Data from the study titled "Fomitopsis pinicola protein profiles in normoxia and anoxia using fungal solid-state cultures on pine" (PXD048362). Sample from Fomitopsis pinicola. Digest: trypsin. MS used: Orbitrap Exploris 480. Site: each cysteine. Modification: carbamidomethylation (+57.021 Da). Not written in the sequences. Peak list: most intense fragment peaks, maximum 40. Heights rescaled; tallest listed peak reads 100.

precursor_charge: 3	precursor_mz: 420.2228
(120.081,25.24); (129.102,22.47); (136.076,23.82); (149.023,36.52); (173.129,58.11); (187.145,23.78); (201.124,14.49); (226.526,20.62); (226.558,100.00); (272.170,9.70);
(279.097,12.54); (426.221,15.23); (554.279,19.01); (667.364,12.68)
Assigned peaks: 173.129 is a(2) | 136.076 is Imm-Y | 554.279 is y(5) | 426.221 is y(4) | 201.124 is b(2) | 667.364 is y(6)
ID: TVYDLIQGHGR
How sure: probable
PTMs: none | Precursor error: -0.0 ppm | Matched intensity: 36% | Bond coverage: 4 of 10 | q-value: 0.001 | From protein: Pep3/Vps18/deep orange domain-containing protein (FOMPIDRAFT_1058332, S8EKX3) | Order taken from the database: T1-V2, Y3-L5, G8-R11